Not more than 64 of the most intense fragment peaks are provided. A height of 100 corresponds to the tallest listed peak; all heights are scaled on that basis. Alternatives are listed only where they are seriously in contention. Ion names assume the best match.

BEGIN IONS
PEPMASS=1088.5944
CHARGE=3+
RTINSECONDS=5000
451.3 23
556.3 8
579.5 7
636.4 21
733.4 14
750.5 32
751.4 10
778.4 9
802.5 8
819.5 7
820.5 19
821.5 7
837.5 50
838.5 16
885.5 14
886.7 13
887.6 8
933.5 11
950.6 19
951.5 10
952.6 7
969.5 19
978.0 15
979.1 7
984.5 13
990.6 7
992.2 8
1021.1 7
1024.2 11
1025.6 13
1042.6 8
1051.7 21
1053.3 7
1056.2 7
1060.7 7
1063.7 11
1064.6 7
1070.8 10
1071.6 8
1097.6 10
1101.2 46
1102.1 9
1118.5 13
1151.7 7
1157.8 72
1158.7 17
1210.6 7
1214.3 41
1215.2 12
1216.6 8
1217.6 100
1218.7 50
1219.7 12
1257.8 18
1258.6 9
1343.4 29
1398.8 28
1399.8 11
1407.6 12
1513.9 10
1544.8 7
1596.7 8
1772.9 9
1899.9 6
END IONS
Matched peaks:
| m/z | ion |
|---|---|
| 451.3 | y1 |
| 579.5 | y2 |
| 636.4 | y3 |
| 733.4 | y4-NH3 or a4 |
| 750.5 | y4 |
| 751.4 | y4 M+1 |
| 819.5 | y5-H2O |
| 820.5 | y5-NH3 |
| 821.5 | y5-NH3 M+1 |
| 837.5 | y5 |
| 838.5 | y5 M+1 |
| 933.5 | y6-NH3 |
| 950.6 | y6 |
| 951.5 | y6 M+1 |
| 978.0 | b15-H2O^2+ |
| 990.6 | b6 |
| 1024.2 | y16^2+ |
| 1042.6 | b16-H2O^2+ |
| 1051.7 | b16^2+ |
| 1063.7 | y7 |
| 1101.2 | b17^2+ |
| 1118.5 | b7 |
| 1157.8 | b18^2+ |
| 1214.3 | b19^2+ |
| 1217.6 | b8 |
| 1218.7 | b8 M+1 |
| 1257.8 | b20^2+ |
| 1343.4 | b22^2+ |
| 1407.6 | b23^2+ |
| 1544.8 | b11 |
| 1772.9 | b13 |
Putative IDs:
1. [TMTpro]-AQQETQQVPTEEVSLEVLLSNGQK[TMTpro] - 99%
Elemental formula: C128[13C]14H237N33[15N]4O49
Calculated mass: 3262.7542 Da
Precursor mass error: +2.2 ppm
Backbone bonds with an ion: 13 of 23
From protein: Sorting nexin-17 (SNX17, Q15036)
Position in protein: 105-128
Protein's organism: Homo sapiens
Measured neutral mass: 3262.761 Da
Stretches of unproven order: A1-Q6, P9-E11, E12-V13, S14-E16

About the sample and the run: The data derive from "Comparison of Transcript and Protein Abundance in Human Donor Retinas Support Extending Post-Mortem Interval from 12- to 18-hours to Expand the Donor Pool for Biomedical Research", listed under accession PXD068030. Organism(s): Homo sapiens. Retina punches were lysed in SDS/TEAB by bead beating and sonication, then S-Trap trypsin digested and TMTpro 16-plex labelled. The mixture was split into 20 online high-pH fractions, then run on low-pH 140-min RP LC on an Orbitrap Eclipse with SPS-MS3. Proteins were digested with trypsin. Peptides were fragmented with CID and the spectra were recorded on Orbitrap Eclipse. MS2 resolution: low (0.5 m/z tolerance).